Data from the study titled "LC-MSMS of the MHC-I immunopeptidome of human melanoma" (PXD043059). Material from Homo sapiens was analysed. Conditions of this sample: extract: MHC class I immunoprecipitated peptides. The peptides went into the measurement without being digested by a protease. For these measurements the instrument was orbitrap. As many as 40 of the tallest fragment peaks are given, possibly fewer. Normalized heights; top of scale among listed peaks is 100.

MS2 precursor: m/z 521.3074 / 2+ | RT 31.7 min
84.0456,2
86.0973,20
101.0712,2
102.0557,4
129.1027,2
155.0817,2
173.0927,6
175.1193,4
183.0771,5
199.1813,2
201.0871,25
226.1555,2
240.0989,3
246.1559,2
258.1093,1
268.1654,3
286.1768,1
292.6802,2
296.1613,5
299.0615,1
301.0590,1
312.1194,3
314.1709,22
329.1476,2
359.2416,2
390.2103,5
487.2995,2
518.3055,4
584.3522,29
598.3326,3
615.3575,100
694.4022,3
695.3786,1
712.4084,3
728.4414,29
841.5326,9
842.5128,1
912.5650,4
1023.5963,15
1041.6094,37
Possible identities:
- EAILPKGSAR 0.99
Theoretical neutral mass: 1040.5978 Da
Explained intensity: 78%
Backbone bonds with an ion: 8 of 9
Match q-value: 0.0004
Precursor neutral mass: 1040.600 Da
Order not fixed by the main ion series: G7-S8
Annotated peaks:
y1 175.12
y2 246.16
y4 390.21
y5 518.31
y6 615.36
y7 728.44
y8 841.53
y9 912.57
b2 201.09
b3 314.17
y6-NH3 598.33
b2-H2O 183.08
b3-H2O 296.16
a1 102.06
a2 173.09
a3 286.18
prec 1041.61
int PK 226.16
imm E-H2O 84.05
imm L/I 86.10
Likely co-fragmented peptide: EAEQPGALAR/2 at m/z 521.27, with y3 359.24, y5 487.30, y6 584.35, y7 712.41